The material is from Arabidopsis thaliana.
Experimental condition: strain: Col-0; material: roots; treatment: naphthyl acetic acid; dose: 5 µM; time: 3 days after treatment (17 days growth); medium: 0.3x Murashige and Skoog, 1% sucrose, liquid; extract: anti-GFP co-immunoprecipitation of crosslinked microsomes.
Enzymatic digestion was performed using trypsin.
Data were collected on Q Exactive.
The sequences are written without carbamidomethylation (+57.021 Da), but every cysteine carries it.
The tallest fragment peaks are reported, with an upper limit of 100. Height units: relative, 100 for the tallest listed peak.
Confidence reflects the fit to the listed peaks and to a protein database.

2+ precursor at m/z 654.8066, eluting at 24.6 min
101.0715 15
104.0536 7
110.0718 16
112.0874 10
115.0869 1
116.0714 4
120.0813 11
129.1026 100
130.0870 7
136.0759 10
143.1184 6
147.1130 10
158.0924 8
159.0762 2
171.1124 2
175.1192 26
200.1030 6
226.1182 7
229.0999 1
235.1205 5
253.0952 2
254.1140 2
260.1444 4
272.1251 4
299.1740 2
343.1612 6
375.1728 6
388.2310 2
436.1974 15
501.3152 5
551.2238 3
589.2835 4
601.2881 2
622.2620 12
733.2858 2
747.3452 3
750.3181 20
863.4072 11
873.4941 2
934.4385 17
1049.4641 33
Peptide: MKDALQADCTR 0.99
PTMs: only the fixed ones | Monoisotopic mass: 1307.5962 Da | Error: +1.9 ppm | Intensity explained: 48% | Backbone bonds with an ion: 9 of 10 | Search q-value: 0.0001 | Residues the ladder does not order: C9-T10
Peak identities: 101.0715 Imm-Q, 104.0536 Imm-M, 112.0874 Imm-R-NH3, 158.0924 y1-NH3, 175.1192 y1, 200.1030 internal QA, 260.1444 b2, 375.1728 b3, 436.1974 y3, 551.2238 y4, 589.2835 y10²⁺, 622.2620 y5, 733.2858 y6-NH3, 750.3181 y6, 863.4072 y7, 934.4385 y8, 1049.4641 y9